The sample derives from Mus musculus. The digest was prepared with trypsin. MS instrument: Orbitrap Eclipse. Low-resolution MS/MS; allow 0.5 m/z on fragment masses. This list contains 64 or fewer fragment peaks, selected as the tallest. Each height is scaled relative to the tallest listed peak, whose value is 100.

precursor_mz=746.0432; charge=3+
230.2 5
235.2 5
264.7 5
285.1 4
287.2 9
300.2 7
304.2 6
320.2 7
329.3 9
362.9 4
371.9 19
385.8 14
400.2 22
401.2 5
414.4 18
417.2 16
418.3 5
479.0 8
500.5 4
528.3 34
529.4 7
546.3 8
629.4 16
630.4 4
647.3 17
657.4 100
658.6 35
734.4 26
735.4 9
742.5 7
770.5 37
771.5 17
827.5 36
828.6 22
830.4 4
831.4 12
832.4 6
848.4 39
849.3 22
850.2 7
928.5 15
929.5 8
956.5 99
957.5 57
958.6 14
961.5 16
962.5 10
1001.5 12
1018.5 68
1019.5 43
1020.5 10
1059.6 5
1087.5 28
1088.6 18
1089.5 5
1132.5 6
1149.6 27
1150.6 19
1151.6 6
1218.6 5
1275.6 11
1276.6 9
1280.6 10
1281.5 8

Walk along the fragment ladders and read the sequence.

At charge 3+, a precursor m/z of 746.0432 gives a neutral mass of 2235.108 Da.

With water plus a proton (19.018) as the starting point, the y ladder from the C-terminus reads:
y2 304.2: +285.2 = a gap consistent with E + R, or V + W
y3 417.2: +113.0 = L/I
y4 546.3: +129.1 = E
y5 647.3: +101.0 = T
y6 734.4: +87.1 = S
y7 848.4: +114.0 = N
y8 961.5: +113.1 = L/I
y9 1018.5: +57.0 = G
y10 1149.6: +131.1 = M
y11 1280.6: +131.0 = M
From the last y ion up to MH+: 955.5 = an unresolved gap

With a proton (1.007) as the starting point, the b ladder from the N-terminus reads:
b1 287.2: +286.2 = G with the terminal +229.16
b3 528.3: +241.1 = a gap consistent with L/I + Q
b4 657.4: +129.1 = E
b5 770.5: +113.1 = L/I
b6 827.5: +57.0 = G
b7 956.5: +129.0 = E
b8 1087.5: +131.0 = M
b9 1218.6: +131.1 = M
b10 1275.6: +57.0 = G

These singly charged ions give only part of the sequence: (+229.16)-G[gap 241.1]ELGEMMGLNSTEL[gap 285.2]. L = Leu or Ile.

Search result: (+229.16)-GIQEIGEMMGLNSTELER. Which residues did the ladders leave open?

241.1 = IQ (calculated 241.143)
285.2 = ER (calculated 285.144)
The peptide's calculated mass is 2235.108 Da.

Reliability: 0.99
Labelled peaks: b1 at 287.2, y2 at 304.2, b4(2+) at 329.3, b5(2+) at 385.8, b2 or y3-NH3 at 400.2, b6(2+) at 414.4, y3 at 417.2, y3 13C at 418.3, a3 at 500.5, b3 at 528.3, b3 13C at 529.4, y4 at 546.3, y5 at 647.3, b4 at 657.4, b4 13C at 658.6, y6 at 734.4, y6 13C at 735.4, a5 at 742.5, b5 at 770.5, b5 13C at 771.5, b6 at 827.5, b6 13C at 828.6, y7-H2O at 830.4, y7-NH3 at 831.4, y7-NH3 13C at 832.4, y7 at 848.4, y7 13C at 849.3, a7 at 928.5, b7 at 956.5, b7 13C at 957.5, y8 at 961.5, y8 13C at 962.5, y9-NH3 at 1001.5, y9 at 1018.5, y9 13C at 1019.5, a8 at 1059.6, b8 at 1087.5, b8 13C at 1088.6, y10-NH3 at 1132.5, y10 at 1149.6, y10 13C at 1150.6, b9 at 1218.6, b10 at 1275.6, b10 13C at 1276.6, y11 at 1280.6, y11 13C at 1281.5